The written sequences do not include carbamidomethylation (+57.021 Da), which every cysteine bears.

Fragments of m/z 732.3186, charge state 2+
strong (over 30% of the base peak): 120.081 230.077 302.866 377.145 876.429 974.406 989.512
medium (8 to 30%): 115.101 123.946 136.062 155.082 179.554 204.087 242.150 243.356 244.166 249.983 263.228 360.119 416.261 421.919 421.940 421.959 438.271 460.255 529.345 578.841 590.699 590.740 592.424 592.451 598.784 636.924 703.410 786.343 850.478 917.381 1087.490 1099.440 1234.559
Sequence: NDFLGMVEFS(ph)PK (99%)
Modifications: phosphorylation on S10 | Chemical formula: C63H95N14O22PS | Calculated monoisotopic mass: 1462.6204 Da | Intensity explained: 62% | Bond coverage: 6 of 11 | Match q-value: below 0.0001 | Protein's organism: Homo sapiens
Assignments:
mz,ion
244.166,y2
786.343,y6
917.381,y7
974.406,y8
1087.490,y9
1234.559,y10
230.077,b2
377.145,b3
460.255,y4-H3PO4
876.429,y8-H3PO4
989.512,y9-H3PO4
360.119,b3-NH3
120.081,immonium F

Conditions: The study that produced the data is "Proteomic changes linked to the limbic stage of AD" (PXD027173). Taxon: Homo sapiens. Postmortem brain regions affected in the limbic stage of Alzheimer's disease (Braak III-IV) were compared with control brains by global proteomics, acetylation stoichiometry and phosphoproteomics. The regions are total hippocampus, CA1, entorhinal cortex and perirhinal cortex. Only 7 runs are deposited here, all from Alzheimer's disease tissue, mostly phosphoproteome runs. Sample details: material: brain tissue, entorhinal cortex; clinical group: Alzheimer's disease (Braak stage III-IV); extract: Fe(III)-IMAC phosphopeptide enrichment. Proteolysis: trypsin. These are HCD spectra acquired on Q Exactive HF.